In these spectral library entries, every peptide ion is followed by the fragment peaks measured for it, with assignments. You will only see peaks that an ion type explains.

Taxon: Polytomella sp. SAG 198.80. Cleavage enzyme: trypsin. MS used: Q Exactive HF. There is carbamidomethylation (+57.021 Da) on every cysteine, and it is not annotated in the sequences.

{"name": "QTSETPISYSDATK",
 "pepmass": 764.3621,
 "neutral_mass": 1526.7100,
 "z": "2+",
 "moz": [129.102, 136.075, 147.112, 183.149, 199.071, 202.119, 211.144, 212.104, 213.087, 217.081, 230.114, 248.160, 300.118, 318.130, 319.196, 375.153, 428.176, 434.222, 453.164, 491.246, 521.256, 529.221, 663.293, 666.313, 684.319, 739.349, 753.334, 755.358, 771.355, 884.442, 963.463, 981.489, 1082.524, 1192.507, 1298.594],
 "intensity": [2, 1, 2, 1, 1, 1, 1, 2, 1, 2, 2, 2, 3, 2, 2, 1, 4, 3, 1, 4, 12, 5, 5, 3, 6, 5, 5, 11, 40, 9, 11, 100, 13, 7, 34],
 "ion": ["y(1)-H2O", "imm(Y)", "y(1)", "internal-PI-CO", "internal-SE-H2O", "a(2)", "internal-PI", "b(2)-H2O", "b(2)-NH3", "internal-SE", "b(2)", "y(2)", "b(3)-NH3", "internal-TSE", "y(3)", "internal-SDAT", "b(4)-H2O", "y(4)", "internal-SYSD", "y(9)++", "y(5)", "b(5)-H2O", "internal-PISYSD", "y(6)-H2O", "y(6)", "b(7)-H2O", "y(7)-H2O", "p-H2O++", "y(7)", "y(8)", "y(9)-H2O", "y(9)", "y(10)", "b(11)-NH3", "y(12)"]}
Estimated confidence: 0.99

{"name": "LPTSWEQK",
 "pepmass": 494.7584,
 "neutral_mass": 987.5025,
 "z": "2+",
 "moz": [129.102, 130.086, 147.113, 257.162, 258.144, 275.169, 381.214, 438.216, 590.290, 601.265, 677.324, 778.374, 875.424],
 "intensity": [20, 5, 16, 4, 6, 6, 23, 31, 11, 6, 50, 100, 64],
 "ion": ["y(1)-H2O", "y(1)-NH3", "y(1)", "y(2)-H2O", "y(2)-NH3", "y(2)", "b(4)-H2O", "y(7)++", "y(4)", "internal-PTSWE", "y(5)", "y(6)", "y(7)"]}
Estimated confidence: 0.99

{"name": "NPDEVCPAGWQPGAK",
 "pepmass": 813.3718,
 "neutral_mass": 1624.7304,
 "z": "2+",
 "moz": [129.102, 147.113, 195.076, 212.103, 213.087, 226.119, 245.077, 275.172, 310.102, 327.130, 329.128, 342.131, 354.215, 372.224, 386.152, 412.201, 439.147, 441.201, 456.177, 483.258, 500.283, 538.216, 540.258, 601.227, 715.273, 726.364, 743.385, 911.476, 1071.506, 1170.581, 1299.620],
 "intensity": [2, 2, 2, 5, 3, 2, 2, 3, 6, 3, 2, 10, 2, 42, 2, 5, 13, 4, 23, 13, 5, 8, 15, 2, 3, 4, 16, 100, 72, 21, 15],
 "ion": ["y(1)-H2O", "y(1)", "b(2)-NH3", "b(2)", "internal-PD", "internal-QP", "internal-DE", "y(3)", "b(3)-NH3", "b(3)", "internal-CPA", "internal-PDE", "y(4)-H2O", "y(4)", "internal-CPAG", "internal-WQP", "b(4)-NH3", "internal-PDEV", "b(4)", "y(5)-NH3", "y(5)", "b(5)-NH3", "internal-PAGWQ", "internal-PDEVC", "b(6)", "y(7)-NH3", "y(7)", "y(9)", "y(10)", "y(11)", "y(12)"]}
Estimated confidence: 0.99